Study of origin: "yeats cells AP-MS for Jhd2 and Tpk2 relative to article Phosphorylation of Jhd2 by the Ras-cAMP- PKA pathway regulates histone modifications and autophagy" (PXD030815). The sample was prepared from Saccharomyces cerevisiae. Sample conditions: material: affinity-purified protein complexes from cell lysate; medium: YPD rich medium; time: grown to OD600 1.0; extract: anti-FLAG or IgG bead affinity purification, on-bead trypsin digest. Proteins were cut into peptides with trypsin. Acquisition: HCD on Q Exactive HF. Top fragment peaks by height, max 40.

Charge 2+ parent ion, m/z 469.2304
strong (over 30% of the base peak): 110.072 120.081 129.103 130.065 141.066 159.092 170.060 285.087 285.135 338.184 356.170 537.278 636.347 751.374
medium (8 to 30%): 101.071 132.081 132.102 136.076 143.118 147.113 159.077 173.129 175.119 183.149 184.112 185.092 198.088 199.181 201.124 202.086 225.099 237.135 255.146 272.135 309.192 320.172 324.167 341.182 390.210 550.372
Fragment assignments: y1 175.119; y3 390.210; y4 537.278; y5 636.347; y6 751.374; y2-NH3 272.135; imm(F) 120.081; imm(W) 159.092
Suggested sequence: WDVFTNR (prob. 99%)
Mods: none
Formula: C43H60N12O12
Error: +0.9 ppm
Explained intensity: 35%
Bonds covered: 5 of 6
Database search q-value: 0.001
Protein match: Periodic tryptophan protein 1 (PWP1, P21304)
Position in protein: 504-510
Neutral mass: 936.446 Da
Cleavage: one end was not made by the enzyme
Order taken from the database: T5-N6